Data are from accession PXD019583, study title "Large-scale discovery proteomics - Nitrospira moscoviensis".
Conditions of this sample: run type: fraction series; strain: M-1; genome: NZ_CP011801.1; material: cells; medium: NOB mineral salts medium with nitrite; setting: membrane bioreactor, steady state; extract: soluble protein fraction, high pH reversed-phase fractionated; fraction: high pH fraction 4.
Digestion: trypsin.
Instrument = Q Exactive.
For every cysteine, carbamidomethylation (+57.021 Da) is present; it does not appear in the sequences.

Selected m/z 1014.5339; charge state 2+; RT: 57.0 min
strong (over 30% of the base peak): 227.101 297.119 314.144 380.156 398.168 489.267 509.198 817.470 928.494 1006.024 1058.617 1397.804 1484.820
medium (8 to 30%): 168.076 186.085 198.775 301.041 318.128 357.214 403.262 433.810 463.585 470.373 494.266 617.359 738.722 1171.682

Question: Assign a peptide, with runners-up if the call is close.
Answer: QGQTESPELIQSIKDQVK
Est. probability: 0.99

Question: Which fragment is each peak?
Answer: 489.267 y4, 617.359 y5, 817.470 y7, 1058.617 y9, 1171.682 y10, 1397.804 y12, 1484.820 y13, 186.085 b2, 314.144 b3, 357.214 y3-NH3, 928.494 y8-NH3, 168.076 b2-H2O, 297.119 b3-NH3, 398.168 b4-NH3, 1006.024 p-NH3 2+, 227.101 int PE, 318.128 int TES

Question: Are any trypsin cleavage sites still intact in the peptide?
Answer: Count: 1. Location: after K14.

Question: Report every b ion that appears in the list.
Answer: b2 and b3.